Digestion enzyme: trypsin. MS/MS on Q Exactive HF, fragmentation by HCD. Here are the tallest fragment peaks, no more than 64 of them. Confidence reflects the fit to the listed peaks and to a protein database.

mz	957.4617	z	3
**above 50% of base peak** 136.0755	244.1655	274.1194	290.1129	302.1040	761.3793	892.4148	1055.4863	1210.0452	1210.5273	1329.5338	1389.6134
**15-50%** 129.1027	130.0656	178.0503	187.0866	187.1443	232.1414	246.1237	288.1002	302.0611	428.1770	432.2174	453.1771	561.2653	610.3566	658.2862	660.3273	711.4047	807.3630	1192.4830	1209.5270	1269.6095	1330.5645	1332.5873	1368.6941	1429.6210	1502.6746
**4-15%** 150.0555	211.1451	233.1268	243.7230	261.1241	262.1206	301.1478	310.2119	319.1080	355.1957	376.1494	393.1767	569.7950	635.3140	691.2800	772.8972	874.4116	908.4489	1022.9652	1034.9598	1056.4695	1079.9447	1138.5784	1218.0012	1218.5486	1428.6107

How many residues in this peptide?
Residue count: 26.

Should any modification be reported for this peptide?
Modifications to report: none.

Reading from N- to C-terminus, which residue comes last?
R (arginine).

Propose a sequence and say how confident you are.
  DGKPIVTPSQDMVIGNYYMTVEEAGR [99%]

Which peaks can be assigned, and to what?
y2 = 232.14; y4 = 432.22; y5 = 561.27; y6 = 660.33; y7 = 761.38; y8 = 892.41; y9 = 1055.49; y10 = 1218.55; y11 = 1332.59; y12 = 1389.61; y13 = 1502.67; b3 = 301.15; b6 = 610.36; b7 = 711.40; b11 = 1138.58; b11^2+ = 569.80; b12 = 1269.61; b12^2+ = 635.31; b13 = 1368.69; b17^2+ = 908.45; y8-18 = 874.41; y11-17^2+ = 658.29; y18-18^2+ = 1022.97; int(PI) = 211.15; int(PIV) = 310.21; int(PSQD) = 428.18; Imm-Y = 136.08

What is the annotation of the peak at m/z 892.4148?
The peak at m/z 892.4148 is the ion y8, which here means the last 8 residues (MTVEEAGR), charge 1+.

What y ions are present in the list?
y2, y4, y5, y6, y7, y8, y9, y10, y11, y12 and y13.

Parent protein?
DNA-directed RNA polymerase subunit beta' (rpoC, A0A3Q8CS41, Liquorilactobacillus hordei), residues 484 to 509.